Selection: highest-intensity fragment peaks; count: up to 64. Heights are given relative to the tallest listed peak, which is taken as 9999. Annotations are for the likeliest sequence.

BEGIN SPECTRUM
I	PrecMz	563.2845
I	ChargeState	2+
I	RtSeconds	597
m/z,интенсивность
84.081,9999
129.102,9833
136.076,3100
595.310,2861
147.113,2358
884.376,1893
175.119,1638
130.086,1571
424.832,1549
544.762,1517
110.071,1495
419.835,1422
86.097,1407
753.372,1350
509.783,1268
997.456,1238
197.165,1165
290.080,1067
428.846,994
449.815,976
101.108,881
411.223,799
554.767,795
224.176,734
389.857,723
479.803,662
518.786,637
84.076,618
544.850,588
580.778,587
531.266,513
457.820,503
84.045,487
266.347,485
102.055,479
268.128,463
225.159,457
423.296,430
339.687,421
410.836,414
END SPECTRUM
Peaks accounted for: {"84.045": "immonium E-H2O", "84.081": "immonium K-NH3", "86.097": "immonium L/I", "101.108": "a1+", "102.055": "immonium E", "129.102": "y1-H2O+", "130.086": "y1-NH3+", "136.076": "immonium Y", "147.113": "y1+", "224.176": "b2-H2O+", "225.159": "b2-NH3+", "411.223": "y3+", "531.266": "b4+", "554.767": "precursor-NH3++", "595.310": "y5+", "884.376": "y7+", "997.456": "y8+"}
Possible peptides:
* KIC[Carbamidomethyl]EPSTYK - very strong, 99%
Calculated mass: 1124.5536 Da | Share of listed intensity explained: 65% | Cleavages seen: 5 of 8 | Source protein: Protein CRT10 (CRT10, Q08226) | Taxon: Saccharomyces cerevisiae | Neutral mass: 1124.554 Da | Order not fixed by the main ion series: C3-E4, P5-S6, T7-Y8

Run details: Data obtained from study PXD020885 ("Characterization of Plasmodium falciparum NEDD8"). The sample material stems from Saccharomyces cerevisiae. Protease for the digest: trypsin. MS instrument: Q Exactive HF | fragmentation: HCD.